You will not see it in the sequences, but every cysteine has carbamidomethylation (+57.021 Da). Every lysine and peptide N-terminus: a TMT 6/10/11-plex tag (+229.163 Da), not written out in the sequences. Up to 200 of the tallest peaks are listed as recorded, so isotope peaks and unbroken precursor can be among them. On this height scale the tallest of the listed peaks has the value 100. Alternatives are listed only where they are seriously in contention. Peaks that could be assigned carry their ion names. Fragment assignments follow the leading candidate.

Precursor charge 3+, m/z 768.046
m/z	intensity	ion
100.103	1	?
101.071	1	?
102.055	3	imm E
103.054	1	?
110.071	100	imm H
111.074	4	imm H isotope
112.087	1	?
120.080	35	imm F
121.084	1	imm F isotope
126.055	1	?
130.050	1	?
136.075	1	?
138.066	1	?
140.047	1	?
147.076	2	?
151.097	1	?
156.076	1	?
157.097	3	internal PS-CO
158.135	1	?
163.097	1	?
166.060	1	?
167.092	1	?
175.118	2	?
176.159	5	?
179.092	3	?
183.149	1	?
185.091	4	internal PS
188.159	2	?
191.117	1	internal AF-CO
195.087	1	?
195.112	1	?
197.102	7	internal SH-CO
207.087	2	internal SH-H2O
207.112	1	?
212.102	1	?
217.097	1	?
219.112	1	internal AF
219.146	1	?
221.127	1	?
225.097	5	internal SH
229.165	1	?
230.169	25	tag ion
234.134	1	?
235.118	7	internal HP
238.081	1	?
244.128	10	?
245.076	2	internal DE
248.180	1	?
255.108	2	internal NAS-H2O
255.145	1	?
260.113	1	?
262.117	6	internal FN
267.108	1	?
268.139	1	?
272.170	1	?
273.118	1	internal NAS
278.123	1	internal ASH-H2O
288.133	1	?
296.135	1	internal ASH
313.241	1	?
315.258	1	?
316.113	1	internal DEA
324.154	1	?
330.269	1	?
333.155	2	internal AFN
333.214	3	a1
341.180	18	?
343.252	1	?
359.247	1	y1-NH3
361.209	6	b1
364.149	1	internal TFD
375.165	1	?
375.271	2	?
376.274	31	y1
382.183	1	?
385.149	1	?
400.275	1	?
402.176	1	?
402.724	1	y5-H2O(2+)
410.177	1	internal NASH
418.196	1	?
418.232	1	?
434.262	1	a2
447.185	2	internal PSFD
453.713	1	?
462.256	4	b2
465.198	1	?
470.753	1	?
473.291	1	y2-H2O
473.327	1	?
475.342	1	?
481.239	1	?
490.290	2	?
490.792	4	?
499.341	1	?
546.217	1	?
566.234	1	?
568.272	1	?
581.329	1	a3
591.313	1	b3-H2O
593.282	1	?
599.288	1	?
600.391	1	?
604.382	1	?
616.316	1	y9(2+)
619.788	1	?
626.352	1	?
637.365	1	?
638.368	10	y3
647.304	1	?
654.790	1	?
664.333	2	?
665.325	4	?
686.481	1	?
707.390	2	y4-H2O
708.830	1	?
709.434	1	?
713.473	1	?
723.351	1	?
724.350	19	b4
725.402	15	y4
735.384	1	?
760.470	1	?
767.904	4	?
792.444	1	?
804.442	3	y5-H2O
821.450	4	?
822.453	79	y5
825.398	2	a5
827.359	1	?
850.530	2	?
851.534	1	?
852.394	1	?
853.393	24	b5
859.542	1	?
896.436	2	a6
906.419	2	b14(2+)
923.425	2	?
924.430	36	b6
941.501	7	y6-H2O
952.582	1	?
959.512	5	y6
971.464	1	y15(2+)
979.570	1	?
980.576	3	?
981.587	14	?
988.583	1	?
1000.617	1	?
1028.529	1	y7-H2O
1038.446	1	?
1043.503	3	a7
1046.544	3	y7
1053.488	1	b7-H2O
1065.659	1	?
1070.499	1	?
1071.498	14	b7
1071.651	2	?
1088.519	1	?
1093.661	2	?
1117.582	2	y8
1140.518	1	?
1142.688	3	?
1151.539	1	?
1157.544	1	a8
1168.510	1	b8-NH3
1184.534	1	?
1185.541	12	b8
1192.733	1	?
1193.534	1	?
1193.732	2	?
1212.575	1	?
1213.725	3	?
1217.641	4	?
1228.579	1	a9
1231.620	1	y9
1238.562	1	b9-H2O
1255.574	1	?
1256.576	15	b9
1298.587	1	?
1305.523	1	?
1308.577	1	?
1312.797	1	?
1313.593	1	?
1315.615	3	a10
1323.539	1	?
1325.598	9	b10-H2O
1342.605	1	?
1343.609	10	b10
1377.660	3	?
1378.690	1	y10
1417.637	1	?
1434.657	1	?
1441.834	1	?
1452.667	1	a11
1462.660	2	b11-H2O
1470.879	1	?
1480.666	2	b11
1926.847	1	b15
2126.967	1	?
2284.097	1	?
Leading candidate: MTFDEAFNASHPSFDK (firm)
Mods: only the fixed ones
Cleavages seen: 14 of 15
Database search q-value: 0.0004
Measured neutral mass: 2301.116 Da
Order not fixed by the main ion series: F3-D4

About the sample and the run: The analysed material came from Nematostella vectensis. Conditions of this sample: material: decellularized mesoglea (extracellular matrix). Proteolysis was carried out with trypsin. The instrument in this experiment was Q Exactive.